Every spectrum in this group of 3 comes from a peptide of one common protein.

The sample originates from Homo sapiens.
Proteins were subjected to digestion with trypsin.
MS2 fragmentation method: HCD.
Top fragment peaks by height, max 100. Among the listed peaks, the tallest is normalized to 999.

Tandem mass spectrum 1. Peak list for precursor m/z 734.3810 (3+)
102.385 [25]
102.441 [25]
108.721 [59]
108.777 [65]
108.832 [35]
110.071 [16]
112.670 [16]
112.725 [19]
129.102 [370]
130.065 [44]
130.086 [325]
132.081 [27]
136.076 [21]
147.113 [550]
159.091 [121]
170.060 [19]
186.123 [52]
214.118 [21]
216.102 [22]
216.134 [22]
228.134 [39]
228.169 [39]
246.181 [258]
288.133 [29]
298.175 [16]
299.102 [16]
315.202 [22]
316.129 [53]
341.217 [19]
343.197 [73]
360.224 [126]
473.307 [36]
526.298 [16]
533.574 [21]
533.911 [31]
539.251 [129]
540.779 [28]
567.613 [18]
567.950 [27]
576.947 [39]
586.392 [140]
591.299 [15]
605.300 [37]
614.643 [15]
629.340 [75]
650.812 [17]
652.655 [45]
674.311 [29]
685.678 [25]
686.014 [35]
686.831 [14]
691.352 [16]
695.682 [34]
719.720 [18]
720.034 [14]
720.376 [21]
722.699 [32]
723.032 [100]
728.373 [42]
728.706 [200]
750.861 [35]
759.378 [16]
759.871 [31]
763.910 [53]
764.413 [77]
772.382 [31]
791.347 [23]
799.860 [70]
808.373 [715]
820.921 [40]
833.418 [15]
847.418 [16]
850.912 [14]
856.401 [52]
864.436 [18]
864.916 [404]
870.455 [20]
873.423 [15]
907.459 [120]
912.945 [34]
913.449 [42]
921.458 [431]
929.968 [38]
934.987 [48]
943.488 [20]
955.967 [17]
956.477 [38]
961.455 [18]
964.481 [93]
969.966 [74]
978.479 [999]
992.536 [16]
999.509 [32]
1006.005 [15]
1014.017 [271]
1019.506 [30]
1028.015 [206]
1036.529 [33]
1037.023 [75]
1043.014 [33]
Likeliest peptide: WEMARHLREYQDLLNVK (0.99)
Fragment ions: 147.113: y(1), 246.181: y(2), 360.224: y(3), 473.307: y(4), 586.392: y(5), 992.536: y(8), 764.413: y(12)^2+, 629.340: y(15)^3+, 316.129: b(2), 674.311: b(5), 540.779: b(8)^2+, 605.300: b(9)^2+, 686.831: b(10)^2+, 750.861: b(11)^2+, 808.373: b(12)^2+, 864.916: b(13)^2+, 921.458: b(14)^2+, 978.479: b(15)^2+, 1028.015: b(16)^2+, 129.102: y(1)-H2O, 130.086: y(1)-NH3, 228.169: y(2)-H2O, 343.197: y(3)-NH3, 934.987: y(15)-NH3^2+, 999.509: y(16)-NH3^2+, 799.860: b(12)-NH3^2+, 856.401: b(13)-NH3^2+, 912.945: b(14)-NH3^2+, 969.966: b(15)-NH3^2+, 1019.506: b(16)-NH3^2+, 288.133: a(2), 728.373: precursor-H2O^3+, 728.706: precursor-NH3^3+, 186.123: int. NV-CO, 214.118: int. NV, 228.134: int. LN, 341.217: int. LLN, 110.071: immonium H, 136.076: immonium Y, 159.091: immonium W, 913.449: b(14)-NH3^2+ M+1

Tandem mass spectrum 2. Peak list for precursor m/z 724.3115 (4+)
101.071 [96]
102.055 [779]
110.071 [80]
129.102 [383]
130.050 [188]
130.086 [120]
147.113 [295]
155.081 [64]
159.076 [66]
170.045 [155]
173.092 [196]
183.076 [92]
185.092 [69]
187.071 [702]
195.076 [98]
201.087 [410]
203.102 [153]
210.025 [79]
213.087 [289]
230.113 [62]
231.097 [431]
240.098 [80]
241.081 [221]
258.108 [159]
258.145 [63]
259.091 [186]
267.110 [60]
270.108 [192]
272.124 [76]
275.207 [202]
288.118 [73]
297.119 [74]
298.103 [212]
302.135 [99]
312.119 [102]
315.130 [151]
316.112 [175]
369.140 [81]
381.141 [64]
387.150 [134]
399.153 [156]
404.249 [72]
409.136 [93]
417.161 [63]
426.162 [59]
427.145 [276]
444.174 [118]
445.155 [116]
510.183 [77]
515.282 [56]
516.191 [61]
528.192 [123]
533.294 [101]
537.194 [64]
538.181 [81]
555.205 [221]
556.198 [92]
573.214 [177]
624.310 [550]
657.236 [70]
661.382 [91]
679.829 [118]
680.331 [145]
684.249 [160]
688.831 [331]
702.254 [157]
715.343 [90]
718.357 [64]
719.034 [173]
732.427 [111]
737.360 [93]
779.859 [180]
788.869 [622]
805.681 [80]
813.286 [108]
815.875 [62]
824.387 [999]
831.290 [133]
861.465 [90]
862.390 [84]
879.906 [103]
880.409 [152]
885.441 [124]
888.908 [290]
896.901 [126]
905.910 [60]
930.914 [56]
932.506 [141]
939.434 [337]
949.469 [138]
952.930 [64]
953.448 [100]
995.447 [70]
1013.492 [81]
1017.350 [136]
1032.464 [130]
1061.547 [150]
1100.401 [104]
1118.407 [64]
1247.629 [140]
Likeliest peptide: EEGEQEEGETEAEAEGEEAEAKEEKK (0.99)
Fragment ions: 147.113: y(1), 275.207: y(2), 404.249: y(3), 533.294: y(4), 661.382: y(5), 732.427: y(6), 861.465: y(7), 932.506: y(8), 1061.547: y(9), 624.310: y(11)^2+, 688.831: y(12)^2+, 788.869: y(14)^2+, 824.387: y(15)^2+, 888.908: y(16)^2+, 939.434: y(17)^2+, 1032.464: y(19)^2+, 259.091: b(2), 316.112: b(3), 445.155: b(4), 573.214: b(5), 702.254: b(6), 831.290: b(7), 1017.350: b(9), 1118.407: b(10), 129.102: y(1)-H2O, 130.086: y(1)-NH3, 515.282: y(4)-H2O, 258.145: y(4)-H2O^2+, 679.829: y(12)-H2O^2+, 715.343: y(13)-H2O^2+, 779.859: y(14)-H2O^2+, 815.875: y(15)-NH3^2+, 879.906: y(16)-H2O^2+, 930.914: y(17)-NH3^2+, 995.447: y(18)-NH3^2+, 241.081: b(2)-H2O, 298.103: b(3)-H2O, 427.145: b(4)-H2O, 555.205: b(5)-H2O, 684.249: b(6)-H2O, 813.286: b(7)-H2O, 1100.401: b(10)-H2O, 102.055: a(1), 231.097: a(2), 288.118: a(3), 417.161: a(4), 159.076: int. EG-CO, 173.092: int. EA-CO, 183.076: int. EA-H2O, 187.071: int. EG, 201.087: int. EA, 230.113: int. EQ-CO, 240.098: int. EQ-H2O, 258.108: int. EQ, 272.124: int. AEA, 297.119: int. GEQ-H2O, 302.135: int. TEA, 315.130: int. GEQ, 369.140: int. EQE-H2O, 387.150: int. EQE, 444.174: int. EGEQ, 516.191: int. EQEE, 101.071: immonium Q, 680.331: y(12)-H2O^2+ M+1, 880.409: y(16)-H2O^2+ M+1

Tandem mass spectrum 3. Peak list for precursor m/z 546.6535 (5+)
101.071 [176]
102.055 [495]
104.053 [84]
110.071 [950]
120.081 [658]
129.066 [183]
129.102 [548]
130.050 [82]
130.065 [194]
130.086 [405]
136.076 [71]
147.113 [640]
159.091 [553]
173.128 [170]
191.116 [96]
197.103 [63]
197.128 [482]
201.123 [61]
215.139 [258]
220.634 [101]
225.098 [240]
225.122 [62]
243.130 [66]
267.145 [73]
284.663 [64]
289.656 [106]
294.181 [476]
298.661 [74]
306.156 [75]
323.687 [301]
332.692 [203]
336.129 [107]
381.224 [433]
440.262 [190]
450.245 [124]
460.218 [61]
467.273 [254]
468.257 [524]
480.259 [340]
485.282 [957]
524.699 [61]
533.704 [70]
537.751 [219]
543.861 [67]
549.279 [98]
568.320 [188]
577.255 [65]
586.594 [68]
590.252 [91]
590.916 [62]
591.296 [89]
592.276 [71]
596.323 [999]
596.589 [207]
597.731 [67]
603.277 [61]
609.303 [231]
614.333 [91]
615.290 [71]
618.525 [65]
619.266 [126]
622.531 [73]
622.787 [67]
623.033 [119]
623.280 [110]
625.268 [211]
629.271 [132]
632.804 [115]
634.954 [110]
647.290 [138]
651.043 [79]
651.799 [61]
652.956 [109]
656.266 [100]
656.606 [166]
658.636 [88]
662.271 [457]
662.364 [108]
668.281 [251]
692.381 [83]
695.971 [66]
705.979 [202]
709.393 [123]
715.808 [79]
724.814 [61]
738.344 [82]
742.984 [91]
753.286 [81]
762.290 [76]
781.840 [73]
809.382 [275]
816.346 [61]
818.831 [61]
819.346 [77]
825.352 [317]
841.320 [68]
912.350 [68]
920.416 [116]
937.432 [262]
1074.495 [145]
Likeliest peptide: EIRSQLESHSDQNMHQAEEWFK (0.99)
Fragment ions: 147.113: y(1), 294.181: y(2), 480.259: y(3), 609.303: y(4), 738.344: y(5), 809.382: y(6), 937.432: y(7), 1074.495: y(8), 537.751: y(8)^2+, 603.277: y(9)^2+, 781.840: y(12)^2+, 825.352: y(13)^2+, 625.268: y(15)^3+, 668.281: y(16)^3+, 705.979: y(17)^3+, 243.130: b(2), 614.333: b(5), 129.102: y(1)-H2O, 130.086: y(1)-NH3, 591.296: y(4)-H2O, 592.276: y(4)-NH3, 920.416: y(7)-NH3, 460.218: y(7)-H2O^2+, 715.808: y(11)-NH3^2+, 816.346: y(13)-H2O^2+, 225.122: b(2)-H2O, 381.224: b(3)-H2O, 191.116: b(3)-H2O^2+, 468.257: b(4)-H2O, 298.661: b(5)-H2O^2+, 709.393: b(6)-H2O, 632.804: b(11)-H2O^2+, 102.055: a(1), 215.139: a(2), 197.103: int. SH-CO, 225.098: int. SH, 485.282: int. IRSQ, 101.071: immonium Q, 104.053: immonium M, 110.071: immonium H, 120.081: immonium F, 159.091: immonium W

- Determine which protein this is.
  Neurofilament medium polypeptide (NEFM, P07197).

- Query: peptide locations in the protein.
  EIRSQLESHSDQNMHQAEEWFK (272-293), WEMARHLREYQDLLNVK (375-391), EEGEQEEGETEAEAEGEEAEAKEEKK (562-587).

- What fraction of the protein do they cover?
  Covered residues: 65/916 (7%).